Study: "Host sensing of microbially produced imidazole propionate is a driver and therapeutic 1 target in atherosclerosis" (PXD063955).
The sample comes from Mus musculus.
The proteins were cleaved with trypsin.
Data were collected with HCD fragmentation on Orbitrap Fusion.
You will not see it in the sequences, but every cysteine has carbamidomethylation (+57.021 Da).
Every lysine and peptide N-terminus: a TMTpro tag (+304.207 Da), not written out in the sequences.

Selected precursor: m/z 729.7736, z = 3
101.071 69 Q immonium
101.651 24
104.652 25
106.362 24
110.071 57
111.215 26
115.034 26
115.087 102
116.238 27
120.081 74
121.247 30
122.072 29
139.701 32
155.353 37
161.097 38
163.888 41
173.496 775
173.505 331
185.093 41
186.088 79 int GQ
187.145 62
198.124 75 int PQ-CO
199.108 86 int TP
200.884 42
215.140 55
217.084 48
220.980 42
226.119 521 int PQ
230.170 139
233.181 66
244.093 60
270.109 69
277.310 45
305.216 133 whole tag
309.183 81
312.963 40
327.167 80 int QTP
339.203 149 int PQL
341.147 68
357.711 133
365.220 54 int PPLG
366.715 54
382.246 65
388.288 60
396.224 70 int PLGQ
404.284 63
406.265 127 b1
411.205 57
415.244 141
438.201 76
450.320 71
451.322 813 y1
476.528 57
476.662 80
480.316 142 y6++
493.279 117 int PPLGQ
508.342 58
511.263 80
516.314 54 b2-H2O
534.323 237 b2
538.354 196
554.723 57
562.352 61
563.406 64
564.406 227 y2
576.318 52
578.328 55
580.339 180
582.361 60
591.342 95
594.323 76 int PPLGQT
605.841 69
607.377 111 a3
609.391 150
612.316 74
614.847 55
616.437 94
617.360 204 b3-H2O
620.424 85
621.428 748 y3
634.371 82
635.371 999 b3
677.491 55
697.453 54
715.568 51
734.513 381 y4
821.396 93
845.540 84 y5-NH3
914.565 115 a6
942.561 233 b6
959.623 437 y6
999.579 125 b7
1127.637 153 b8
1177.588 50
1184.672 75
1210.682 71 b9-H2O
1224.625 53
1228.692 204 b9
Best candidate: TQTPPLGQTPQLGLK (prob. 99%)
Modified residues: only the fixed ones | Chemical formula: C86[13C]14H169N21[15N]4O28 | Calculated mass: 2186.2920 Da | Mass error: +3.2 ppm | Share of listed intensity explained: 56% | Cleavages seen: 11 of 14 | Species: Mus musculus | Order not fixed by the main ion series: P4-L6, P10-Q11